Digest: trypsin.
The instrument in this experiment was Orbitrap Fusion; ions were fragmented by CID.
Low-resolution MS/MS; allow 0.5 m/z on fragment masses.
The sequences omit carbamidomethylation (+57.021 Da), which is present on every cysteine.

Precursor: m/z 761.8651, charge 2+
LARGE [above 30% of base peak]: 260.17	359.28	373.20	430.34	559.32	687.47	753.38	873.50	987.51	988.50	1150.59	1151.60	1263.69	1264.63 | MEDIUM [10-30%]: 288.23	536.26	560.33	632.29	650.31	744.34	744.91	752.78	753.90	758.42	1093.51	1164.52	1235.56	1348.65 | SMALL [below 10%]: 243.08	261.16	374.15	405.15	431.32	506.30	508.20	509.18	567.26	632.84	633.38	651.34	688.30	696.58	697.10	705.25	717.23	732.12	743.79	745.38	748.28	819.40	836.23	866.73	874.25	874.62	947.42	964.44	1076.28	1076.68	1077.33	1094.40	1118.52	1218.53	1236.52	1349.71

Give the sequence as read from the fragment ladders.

Precursor record: m/z 761.8651 | charge 2+ | neutral mass 1521.716 Da.

y ladder (C-terminus first), start = water + proton (19.018):
y2 288.23: +269.21 = a gap consistent with L/I + R
y3 359.28: +71.05 = A
y4 430.34: +71.06 = A
y5 559.32: +128.98 = E
y6 687.47: +128.15 = K/Q
y7 758.42: +70.95 = A
y8 873.50: +115.08 = D
y9 987.51: +114.01 = N
y10 1150.59: +163.08 = Y
y11 1263.69: +113.10 = L/I
MH+ - last y ion: 259.03 = a gap consistent with C(+57.02) + V, or K/Q + M

We read the b series from the N-terminus, starting from a proton (1.007):
b2 260.17: +259.16 = a gap consistent with C(+57.02) + V, or K/Q + M
b3 373.20: +113.03 = L/I
b4 536.26: +163.06 = Y
b5 650.31: +114.05 = N
b 964.44: +314.13 = a gap consistent with K/Q + W
b 1093.51: +129.07 = E
b 1164.52: +71.01 = A
b 1235.56: +71.04 = A
b 1348.65: +113.09 = L/I
Step from the final b ion to the whole peptide (MH+ - H2O): 156.06 = R

That gives {259.16}LYNDA(K/Q)EAALR; these steps do not settle the rest. L = Leu or Ile.

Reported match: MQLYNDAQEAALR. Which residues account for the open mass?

Gap 259.16 -> MQ (259.099)
The whole peptide comes to 1521.725 Da, against 1521.716 measured.

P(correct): 0.99
Matched peaks: b2-NH3 = 243.08 | b2 = 260.17 | y2 = 288.23 | y3 = 359.28 | b3 = 373.20 | b3 13C = 374.15 | y4 = 430.34 | y4 13C = 431.32 | a4 = 508.20 | b4 = 536.26 | y5 = 559.32 | y5 13C = 560.33 | b5-H2O = 632.29 | b5 = 650.31 | b5 13C = 651.34 | y6 = 687.47 | y6 13C = 688.30 | y12^2 = 696.58 | b6-NH3 = 748.28 | precursor-H2O^2 = 752.78 | y7 = 758.42 | b7-NH3 = 819.40 | y8 = 873.50 | b8-NH3 = 947.42 | b8 = 964.44 | y9 = 987.51 | y9 13C = 988.50 | b9 = 1093.51 | b9 13C = 1094.40 | y10 = 1150.59 | y10 13C = 1151.60 | b10 = 1164.52 | b11-NH3 = 1218.53 | b11 = 1235.56 | b11 13C = 1236.52 | y11 = 1263.69 | y11 13C = 1264.63 | b12 = 1348.65 | b12 13C = 1349.71